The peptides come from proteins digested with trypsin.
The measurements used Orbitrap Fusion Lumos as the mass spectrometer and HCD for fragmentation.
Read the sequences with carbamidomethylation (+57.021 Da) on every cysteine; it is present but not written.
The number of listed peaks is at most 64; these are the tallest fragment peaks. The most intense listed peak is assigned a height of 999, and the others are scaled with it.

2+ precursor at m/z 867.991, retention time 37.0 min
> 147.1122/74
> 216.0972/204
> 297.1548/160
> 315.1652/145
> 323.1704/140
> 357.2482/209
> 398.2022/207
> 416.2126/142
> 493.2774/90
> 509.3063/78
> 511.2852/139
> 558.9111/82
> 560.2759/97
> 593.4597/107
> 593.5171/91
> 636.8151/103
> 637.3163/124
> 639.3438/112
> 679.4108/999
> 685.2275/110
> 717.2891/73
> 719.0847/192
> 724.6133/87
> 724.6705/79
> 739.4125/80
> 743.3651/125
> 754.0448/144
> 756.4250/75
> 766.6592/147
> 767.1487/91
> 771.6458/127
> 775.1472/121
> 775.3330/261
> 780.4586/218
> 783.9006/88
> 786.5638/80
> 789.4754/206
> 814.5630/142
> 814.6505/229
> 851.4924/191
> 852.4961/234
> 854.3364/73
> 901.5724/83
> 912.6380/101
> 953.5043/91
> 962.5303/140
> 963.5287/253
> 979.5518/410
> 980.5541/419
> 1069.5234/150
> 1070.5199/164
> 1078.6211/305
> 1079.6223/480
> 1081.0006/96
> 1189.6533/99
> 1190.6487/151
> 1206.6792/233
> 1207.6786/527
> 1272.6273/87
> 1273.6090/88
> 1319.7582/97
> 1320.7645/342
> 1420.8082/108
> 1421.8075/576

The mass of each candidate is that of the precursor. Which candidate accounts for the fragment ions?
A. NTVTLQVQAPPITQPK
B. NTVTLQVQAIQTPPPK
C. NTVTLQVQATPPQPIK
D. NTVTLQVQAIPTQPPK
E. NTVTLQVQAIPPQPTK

Best fit: C
Matched ions (b and y): 12 for A, 12 for B, 14 for C, 12 for D and 12 for E.

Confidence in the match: near certain, 99%
Fragment assignments:
147.1122 → y1+
216.0972 → b2+
297.1548 → b3-H2O+
315.1652 → b3+
323.1704 → internal-PPQ
357.2482 → y3+
398.2022 → b4-H2O+
416.2126 → b4+
511.2852 → b5-H2O+
639.3438 → b6-H2O+
679.4108 → y6+
756.4250 → b7+
780.4586 → y7+
851.4924 → y8+
962.5303 → y9-NH3+
979.5518 → y9+
980.5541 → y9+ iso1
1078.6211 → y10+
1189.6533 → y11-NH3+
1206.6792 → y11+
1319.7582 → y12+
1420.8082 → y13+